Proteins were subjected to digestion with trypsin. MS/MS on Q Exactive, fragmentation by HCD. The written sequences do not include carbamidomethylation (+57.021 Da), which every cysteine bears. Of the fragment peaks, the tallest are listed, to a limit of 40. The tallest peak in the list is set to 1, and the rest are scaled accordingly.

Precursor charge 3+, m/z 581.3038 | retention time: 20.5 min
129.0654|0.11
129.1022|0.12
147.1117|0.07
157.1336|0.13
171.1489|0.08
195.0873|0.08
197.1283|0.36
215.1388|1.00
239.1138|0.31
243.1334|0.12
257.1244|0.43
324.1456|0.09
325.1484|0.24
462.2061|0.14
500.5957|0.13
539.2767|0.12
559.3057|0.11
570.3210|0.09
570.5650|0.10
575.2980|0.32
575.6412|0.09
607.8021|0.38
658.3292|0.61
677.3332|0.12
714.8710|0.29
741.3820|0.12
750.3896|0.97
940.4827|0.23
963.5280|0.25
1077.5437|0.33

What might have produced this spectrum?
- EIAITHHVK(+114.04)EGHEK (95%)
- EIAITHHVKEGHEK(+114.04) (5%)

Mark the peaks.
y1+ +K 147.11, y7+ 940.48, y8+ +H 1077.54, y8++ 539.28, y9++ +H 607.80, y10++ +T 658.33, y11++ +I 714.87, y12++ +A 750.39, y12+++ 500.60, b2+ +EI 243.13, y1-H2O+ 129.10, y12-H2O++ 741.38, a2+ 215.14, parent-H2O+++ 575.30, int. GH 195.09, int. TH 239.11